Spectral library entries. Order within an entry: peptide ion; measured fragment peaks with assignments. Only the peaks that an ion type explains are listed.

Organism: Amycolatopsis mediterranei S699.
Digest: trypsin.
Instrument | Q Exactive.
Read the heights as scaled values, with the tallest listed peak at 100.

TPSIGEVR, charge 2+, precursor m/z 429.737
70.066; 53 Imm-P | 72.081; 76 Imm-V | 74.060; 12 a1 | 84.045; 7 Imm-E-18 | 86.097; 100 Imm-L/I | 171.113; 43 a2 | 175.119; 24 y1 | 185.091; 7 int. PS | 199.107; 14 b2 | 274.187; 13 y2
379.212; 30 y7(2+) | 421.227; 10 precursor-17(2+) | 460.251; 27 y4 | 573.335; 16 y5 | 660.367; 34 y6
Reliability: 99%

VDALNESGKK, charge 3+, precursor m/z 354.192
84.045; 10 Imm-E-18 | 84.081; 16 Imm-K-17 | 86.097; 100 Imm-L/I | 87.056; 7 Imm-N | 88.040; 9 Imm-D | 102.055; 12 Imm-E | 129.102; 32 y1-18 | 130.086; 6 y1-17 | 147.112; 11 y1 | 157.133; 39 int. AL-28
159.076; 45 int. DA-28 | 185.128; 11 int. AL | 186.123; 10 int. GK | 187.071; 30 int. DA | 187.107; 20 a2 | 215.102; 20 b2 | 228.133; 6 int. LN | 244.092; 6 int. NE | 286.139; 9 b3 | 332.227; 11 y3
388.217; 11 y7(2+) | 419.260; 24 y4 | 423.736; 9 y8(2+) | 481.253; 7 y9(2+) | 530.294; 9 y5-18 | 548.303; 19 y5 | 645.318; 16 y6-17 | 662.345; 69 y6 | 758.406; 7 y7-17 | 775.428; 21 y7
Reliability: 99%